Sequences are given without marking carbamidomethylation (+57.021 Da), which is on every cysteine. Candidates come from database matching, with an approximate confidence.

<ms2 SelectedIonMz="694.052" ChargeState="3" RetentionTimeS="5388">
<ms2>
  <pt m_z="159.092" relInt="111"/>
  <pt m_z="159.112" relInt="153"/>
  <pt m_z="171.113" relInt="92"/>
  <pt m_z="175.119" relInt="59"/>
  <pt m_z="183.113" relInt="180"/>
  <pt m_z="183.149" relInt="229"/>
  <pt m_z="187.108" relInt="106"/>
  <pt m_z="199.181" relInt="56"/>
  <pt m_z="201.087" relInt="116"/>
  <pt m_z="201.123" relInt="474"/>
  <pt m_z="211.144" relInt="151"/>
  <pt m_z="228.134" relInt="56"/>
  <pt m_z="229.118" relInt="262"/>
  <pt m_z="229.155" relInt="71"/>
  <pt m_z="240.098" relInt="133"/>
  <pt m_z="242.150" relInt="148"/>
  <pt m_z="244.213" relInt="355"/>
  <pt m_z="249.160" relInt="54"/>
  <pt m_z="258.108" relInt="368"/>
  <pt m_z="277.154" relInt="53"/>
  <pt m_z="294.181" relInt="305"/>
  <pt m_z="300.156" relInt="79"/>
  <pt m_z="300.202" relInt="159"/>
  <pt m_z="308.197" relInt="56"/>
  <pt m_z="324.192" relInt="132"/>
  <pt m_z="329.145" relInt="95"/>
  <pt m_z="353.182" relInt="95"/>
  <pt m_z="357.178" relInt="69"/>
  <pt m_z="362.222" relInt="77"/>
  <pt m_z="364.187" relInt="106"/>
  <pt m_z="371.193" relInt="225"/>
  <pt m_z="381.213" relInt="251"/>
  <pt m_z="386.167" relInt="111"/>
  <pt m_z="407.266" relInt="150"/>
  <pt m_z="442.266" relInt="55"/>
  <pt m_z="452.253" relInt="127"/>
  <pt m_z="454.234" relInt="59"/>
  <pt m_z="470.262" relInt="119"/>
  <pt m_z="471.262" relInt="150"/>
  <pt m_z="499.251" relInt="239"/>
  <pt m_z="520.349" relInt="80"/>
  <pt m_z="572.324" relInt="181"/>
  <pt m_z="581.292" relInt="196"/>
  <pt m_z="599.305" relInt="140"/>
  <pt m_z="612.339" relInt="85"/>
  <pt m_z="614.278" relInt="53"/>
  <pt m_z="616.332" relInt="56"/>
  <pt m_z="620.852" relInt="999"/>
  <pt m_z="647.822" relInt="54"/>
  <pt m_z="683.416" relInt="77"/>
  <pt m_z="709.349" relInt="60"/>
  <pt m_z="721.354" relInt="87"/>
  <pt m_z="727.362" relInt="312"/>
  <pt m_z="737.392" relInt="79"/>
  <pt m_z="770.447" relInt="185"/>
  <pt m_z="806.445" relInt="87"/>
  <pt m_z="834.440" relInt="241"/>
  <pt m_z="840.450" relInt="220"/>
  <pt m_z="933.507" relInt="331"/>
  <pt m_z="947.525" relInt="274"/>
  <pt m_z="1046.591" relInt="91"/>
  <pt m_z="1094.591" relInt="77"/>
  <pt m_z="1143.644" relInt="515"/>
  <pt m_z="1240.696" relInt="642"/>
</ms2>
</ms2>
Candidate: EVLGAEQLPPLYSYLLFK, probability 99%
Modified residues: none; Chemical formula: C101H154N20O27; Bonds covered: 13 of 17; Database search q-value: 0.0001; Protein: VPS9 domain-containing protein (EHI_163600, C4M3U1); Observed mass: 2079.134 Da; Residues the ladder does not order: E1-V2, L3-A5, F17-K18
Explained peaks: 171.11 is int LG, 183.15 is int LP-CO, 201.09 is int AE, 201.12 is a2, 211.14 is int LP, 229.12 is b2, 240.10 is int EQ-H2O, 242.15 is int QL, 258.11 is int EQ, 277.15 is y2-NH3, 294.18 is y2, 308.20 is int LPP, 324.19 is b3-H2O, 329.15 is int AEQ, 353.18 is int EQL-H2O, 364.19 is int LYS, 371.19 is int EQL, 381.21 is b4-H2O, 386.17 is int GAEQ, 407.27 is y3, 442.27 is a5, 452.25 is b5-H2O, 470.26 is b5, 471.26 is int PPLY, 520.35 is y4, 572.32 is y9++, 581.29 is b6-H2O, 599.31 is b6, 612.34 is y10-NH3++, 620.85 is y10++, 683.42 is y5, 709.35 is b7-H2O, 721.35 is int PPLYSY, 727.36 is b7, 770.45 is y6, 840.45 is b8, 933.51 is y7, 1046.59 is y8, 1143.64 is y9, 1240.70 is y10

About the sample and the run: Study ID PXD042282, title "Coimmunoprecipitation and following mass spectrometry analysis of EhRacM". Sample from Entamoeba histolytica HM-1:IMSS. Conditions of this sample: strain: HM-1:IMSS; material: trophozoites; genotype: empty vector (pEhEx-HA mock); treatment: DSP crosslinking; medium: BIS medium; extract: anti-HA co-immunoprecipitation eluate. Proteolysis: trypsin. Which instrument? Orbitrap Fusion Lumos.